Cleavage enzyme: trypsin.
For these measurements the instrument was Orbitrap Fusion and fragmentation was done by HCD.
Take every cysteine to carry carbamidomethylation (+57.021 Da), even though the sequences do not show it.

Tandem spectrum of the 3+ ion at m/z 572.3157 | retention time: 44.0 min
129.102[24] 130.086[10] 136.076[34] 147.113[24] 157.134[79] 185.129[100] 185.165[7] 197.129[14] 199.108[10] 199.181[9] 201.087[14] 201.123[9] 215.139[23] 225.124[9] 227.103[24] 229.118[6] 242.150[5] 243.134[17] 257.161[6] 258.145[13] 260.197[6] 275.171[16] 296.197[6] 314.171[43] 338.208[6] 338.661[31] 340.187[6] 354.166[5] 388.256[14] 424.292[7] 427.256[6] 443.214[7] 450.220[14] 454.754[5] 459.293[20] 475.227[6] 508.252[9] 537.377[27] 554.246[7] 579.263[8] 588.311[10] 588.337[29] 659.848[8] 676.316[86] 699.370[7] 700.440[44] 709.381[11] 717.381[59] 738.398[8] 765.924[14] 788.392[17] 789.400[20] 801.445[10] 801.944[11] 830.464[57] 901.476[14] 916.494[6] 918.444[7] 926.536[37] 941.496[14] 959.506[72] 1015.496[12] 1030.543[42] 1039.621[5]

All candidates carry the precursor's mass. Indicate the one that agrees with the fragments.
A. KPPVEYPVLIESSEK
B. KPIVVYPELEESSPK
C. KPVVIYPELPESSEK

C fits best. Totals of matched b and y ions: 3 for A, 11 for B and 14 for C.

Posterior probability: 0.99
Fragment ions:
| m/z | ion |
|---|---|
| 147.11 | y1 |
| 450.22 | y4 |
| 579.26 | y5 |
| 676.32 | y6 |
| 338.66 | y6(2+) |
| 789.40 | y7 |
| 918.44 | y8 |
| 1015.50 | y9 |
| 508.25 | y9(2+) |
| 424.29 | b4 |
| 537.38 | b5 |
| 700.44 | b6 |
| 926.54 | b8 |
| 1039.62 | b9 |
| 129.10 | y1-H2O |
| 130.09 | y1-NH3 |
| 258.15 | y2-H2O |
| 296.20 | internal PVV |
| 340.19 | internal PEL |
| 136.08 | immonium Y |